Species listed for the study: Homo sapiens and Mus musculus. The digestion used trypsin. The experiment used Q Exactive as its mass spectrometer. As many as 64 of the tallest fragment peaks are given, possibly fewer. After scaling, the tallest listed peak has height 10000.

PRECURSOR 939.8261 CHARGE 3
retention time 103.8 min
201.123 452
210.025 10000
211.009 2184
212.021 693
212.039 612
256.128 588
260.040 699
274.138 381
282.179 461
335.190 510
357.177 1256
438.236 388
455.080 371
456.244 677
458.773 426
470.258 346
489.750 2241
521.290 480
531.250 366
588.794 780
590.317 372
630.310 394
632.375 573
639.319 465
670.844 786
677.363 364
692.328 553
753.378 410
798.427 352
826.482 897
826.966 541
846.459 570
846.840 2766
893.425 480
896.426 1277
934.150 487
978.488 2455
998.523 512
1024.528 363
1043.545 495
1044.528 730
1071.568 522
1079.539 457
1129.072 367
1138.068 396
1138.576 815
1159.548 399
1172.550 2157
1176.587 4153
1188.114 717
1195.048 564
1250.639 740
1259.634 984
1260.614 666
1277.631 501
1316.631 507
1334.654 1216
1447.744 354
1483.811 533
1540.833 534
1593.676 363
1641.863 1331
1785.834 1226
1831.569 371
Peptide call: LSVGSVTSRPSTPTLGTPTPQTMSVSTK
Probability correct: 0.90
Competing matches: nothing close
Molecular formula: C119H205N33O43S; Theoretical neutral mass: 2816.4590 Da; Share of listed intensity explained: 45%; Backbone bonds with an ion: 13 of 27; From protein: Transcription initiation factor TFIID subunit 9 (TAF9, Q16594); Position in protein: 148-175; Species: Homo sapiens; Neutral mass: 2816.456 Da; Stretches of unproven order: L1-S2, G4-V6, T7-S11, T12-T14, P20-Q21, T22-M23, S24-V25, S26-K28
Matched peaks:
- 201.123: b2
- 256.128: internal GTP
- 274.138: internal SVS
- 282.179: b3-H2O
- 335.190: y3
- 357.177: internal GTPT
- 470.258: internal PTLGT
- 489.750: y9 2+
- 521.290: y5
- 588.794: y11 2+
- 630.310: y12-H2O 2+
- 639.319: y12 2+
- 677.363: b14-NH3 2+
- 753.378: y7
- 934.150: parent-NH3 3+
- 978.488: y9
- 1024.528: b21-NH3 2+
- 1071.568: b11
- 1079.539: y10
- 1129.072: y22-H2O 2+
- 1138.068: y22 2+
- 1138.576: y22 2+ isotope
- 1159.548: y11-NH3
- 1176.587: y11
- 1250.639: y25-H2O 2+
- 1259.634: y25 2+
- 1260.614: y12-NH3
- 1277.631: y12
- 1316.631: y13-H2O
- 1334.654: y13
- 1447.744: y14
- 1483.811: b15
- 1540.833: b16
- 1641.863: b17